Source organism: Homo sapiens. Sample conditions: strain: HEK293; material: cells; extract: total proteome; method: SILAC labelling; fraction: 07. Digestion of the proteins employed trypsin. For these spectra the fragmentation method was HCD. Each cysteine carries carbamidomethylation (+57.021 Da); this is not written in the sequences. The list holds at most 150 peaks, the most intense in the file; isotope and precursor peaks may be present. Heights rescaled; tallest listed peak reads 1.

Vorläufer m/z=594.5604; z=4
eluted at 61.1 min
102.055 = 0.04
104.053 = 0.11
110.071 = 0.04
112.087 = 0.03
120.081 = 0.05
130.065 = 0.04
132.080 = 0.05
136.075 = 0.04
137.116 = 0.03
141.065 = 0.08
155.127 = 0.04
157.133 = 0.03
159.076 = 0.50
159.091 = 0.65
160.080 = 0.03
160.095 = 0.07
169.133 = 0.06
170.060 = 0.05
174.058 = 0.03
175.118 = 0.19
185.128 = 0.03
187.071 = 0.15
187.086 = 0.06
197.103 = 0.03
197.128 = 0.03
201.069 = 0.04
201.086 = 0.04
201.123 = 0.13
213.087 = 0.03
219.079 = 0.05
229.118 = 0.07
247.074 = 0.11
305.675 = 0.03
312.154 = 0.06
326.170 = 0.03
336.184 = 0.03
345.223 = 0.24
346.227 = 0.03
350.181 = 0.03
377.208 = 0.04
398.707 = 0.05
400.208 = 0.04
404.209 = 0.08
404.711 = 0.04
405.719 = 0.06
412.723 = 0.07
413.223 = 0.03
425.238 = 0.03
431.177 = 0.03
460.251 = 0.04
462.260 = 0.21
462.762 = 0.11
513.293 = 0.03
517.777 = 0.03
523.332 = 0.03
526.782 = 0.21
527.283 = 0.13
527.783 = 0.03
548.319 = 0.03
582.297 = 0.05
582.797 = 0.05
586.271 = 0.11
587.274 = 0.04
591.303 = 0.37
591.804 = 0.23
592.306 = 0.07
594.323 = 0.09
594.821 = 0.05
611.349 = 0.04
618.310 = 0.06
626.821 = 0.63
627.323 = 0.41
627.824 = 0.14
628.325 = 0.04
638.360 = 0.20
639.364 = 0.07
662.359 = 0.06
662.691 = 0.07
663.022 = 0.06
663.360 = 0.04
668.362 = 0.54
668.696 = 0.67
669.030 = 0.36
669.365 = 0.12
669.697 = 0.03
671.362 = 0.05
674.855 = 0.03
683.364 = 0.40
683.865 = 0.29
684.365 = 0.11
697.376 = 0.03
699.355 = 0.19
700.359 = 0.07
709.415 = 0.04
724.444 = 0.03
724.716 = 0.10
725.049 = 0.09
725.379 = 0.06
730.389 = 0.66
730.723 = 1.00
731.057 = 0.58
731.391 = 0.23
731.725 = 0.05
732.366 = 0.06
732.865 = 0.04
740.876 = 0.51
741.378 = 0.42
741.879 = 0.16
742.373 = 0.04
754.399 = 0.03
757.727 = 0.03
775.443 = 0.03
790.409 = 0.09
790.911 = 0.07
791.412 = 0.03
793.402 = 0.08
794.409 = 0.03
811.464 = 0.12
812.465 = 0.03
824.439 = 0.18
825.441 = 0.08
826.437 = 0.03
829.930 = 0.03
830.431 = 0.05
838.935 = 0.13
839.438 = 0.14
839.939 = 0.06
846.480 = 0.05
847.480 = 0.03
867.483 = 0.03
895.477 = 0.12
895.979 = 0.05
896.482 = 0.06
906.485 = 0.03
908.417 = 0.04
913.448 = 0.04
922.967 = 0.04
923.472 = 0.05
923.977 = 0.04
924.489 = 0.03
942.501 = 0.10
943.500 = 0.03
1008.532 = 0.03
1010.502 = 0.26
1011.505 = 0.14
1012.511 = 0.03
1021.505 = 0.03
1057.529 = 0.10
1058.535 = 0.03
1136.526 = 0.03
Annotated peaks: 102.055 immonium E, 110.071 immonium H, 112.087 immonium R-NH3, 157.133 int. LA-CO, 159.076 a2+, 159.091 immonium W, 160.080 a2+ isotope, 160.095 immonium W isotope, 169.133 int. PV-CO, 175.118 y1+, 185.128 int. LA, 187.071 b2+, 197.128 int. PV, 201.086 int. AE, 312.154 int. PVD, 345.223 y3+, 346.227 y3+ isotope, 350.181 b6++, 377.208 y6++, 398.707 b7++, 400.208 int. WGR, 405.719 y7++, 425.238 int. LPVD, 460.251 y4+, 462.260 y8++, 462.762 y8++ isotope, 513.293 int. WGRL, 517.777 y9-H2O++, 526.782 y9++, 527.283 y9++ isotope, 527.783 y9++ 2nd isotope, 582.297 y10-H2O++, 582.797 y10-H2O++ isotope, 586.271 b5+, 587.274 b5+ isotope, 591.303 y10++, 591.804 y10++ isotope, 592.306 y10++ 2nd isotope, 618.310 y11-NH3++, 626.821 y11++, 627.323 y11++ isotope, 627.824 y11++ 2nd isotope, 628.325 y11++ 3rd isotope, 668.362 y18+++, 668.696 y18+++ isotope, 669.030 y18+++ 2nd isotope, 669.365 y18+++ 3rd isotope, 671.362 a6+, 674.855 y12-NH3++, 683.364 y12++, 683.865 y12++ isotope, 684.365 y12++ 2nd isotope, 699.355 b6+, 700.359 b6+ isotope, 730.389 y19+++, 730.723 y19+++ isotope, 731.057 y19+++ 2nd isotope, 731.391 y19+++ 3rd isotope, 732.366 y13-NH3++, 732.865 y13-NH3++ isotope, 740.876 y13++, 741.378 y13++ isotope, 741.879 y13++ 2nd isotope, 790.409 y14++, 790.911 y14++ isotope, 791.412 y14++ 2nd isotope, 793.402 y7-NH3+, 794.409 y7-NH3+ isotope, 829.930 y15-H2O++, 830.431 y15-NH3++, 838.935 y15++, 839.438 y15++ isotope, 839.939 y15++ 2nd isotope, 867.483 a8+, 895.477 b8+, 896.482 b8+ isotope, 906.485 y8-NH3+, 1010.502 b9+, 1011.505 b9+ isotope, 1012.511 b9+ 2nd isotope
Candidate: DAWGRLPVDLAEELGHRDVAR
Reliability: very strong, 99%
Calculated mass: 2374.2142 Da
Share of listed intensity explained: 78%
Backbone bonds with an ion: 16 of 20
Protein's organism: Homo sapiens
Probable co-eluting peptide: DIIALNPLYR, charge 2, m/z 594.34; its peaks: 229.118 b2+, 548.319 y4+, 662.359 y5+, 775.443 y6+, 846.480 y7+